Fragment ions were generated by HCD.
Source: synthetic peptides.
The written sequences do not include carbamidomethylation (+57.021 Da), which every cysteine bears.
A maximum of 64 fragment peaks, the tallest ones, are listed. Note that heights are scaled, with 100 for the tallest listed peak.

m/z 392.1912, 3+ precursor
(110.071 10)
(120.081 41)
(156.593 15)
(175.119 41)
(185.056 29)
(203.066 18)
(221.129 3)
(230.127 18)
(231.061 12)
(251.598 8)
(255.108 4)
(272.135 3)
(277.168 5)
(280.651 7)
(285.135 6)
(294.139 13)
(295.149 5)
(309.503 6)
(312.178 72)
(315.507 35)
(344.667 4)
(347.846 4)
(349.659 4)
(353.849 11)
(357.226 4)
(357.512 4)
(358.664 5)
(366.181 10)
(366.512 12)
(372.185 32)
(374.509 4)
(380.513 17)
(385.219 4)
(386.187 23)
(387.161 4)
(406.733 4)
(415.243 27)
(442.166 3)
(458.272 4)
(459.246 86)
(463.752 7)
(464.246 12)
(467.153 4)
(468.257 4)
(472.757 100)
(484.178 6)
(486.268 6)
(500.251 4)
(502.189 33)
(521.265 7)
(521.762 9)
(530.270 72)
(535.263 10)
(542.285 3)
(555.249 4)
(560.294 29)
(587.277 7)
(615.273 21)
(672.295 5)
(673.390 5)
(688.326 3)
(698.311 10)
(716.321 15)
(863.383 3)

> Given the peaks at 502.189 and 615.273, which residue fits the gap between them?
The spacing comes out at 113.084. That corresponds to leucine or isoleucine (L/I), residue mass 113.084.

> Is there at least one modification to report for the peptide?
No, there is none to report.

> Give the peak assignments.
imm H	110.071
imm F	120.081
y2(2+)	156.593
y1	175.119
a2	203.066
y3(2+)	230.127
b2	231.061
b4(2+)	251.598
y4-NH3(2+)	272.135
y4(2+)	280.651
internal FH	285.135
y2-NH3	295.149
y2	312.178
y7(3+)	315.507
b6-H2O(2+)	349.659
y8(3+)	353.849
b6(2+)	358.664
internal DRL	385.219
p-H2O(3+)	386.187
internal DDR	387.161
y6-NH3(2+)	406.733
y6(2+)	415.243
y3	459.246
y7-H2O(2+)	463.752
y7-NH3(2+)	464.246
y7(2+)	472.757
b4-H2O	484.178
internal DRLT	486.268
b4	502.189
y8-H2O(2+)	521.265
y8-NH3(2+)	521.762
y8(2+)	530.270
y4-H2O	542.285
y4	560.294
a5	587.277
b5	615.273
a6	688.326
b6-H2O	698.311
b6	716.321
b7	863.383

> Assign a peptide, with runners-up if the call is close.
DDDRLTFHR (firm, 99%)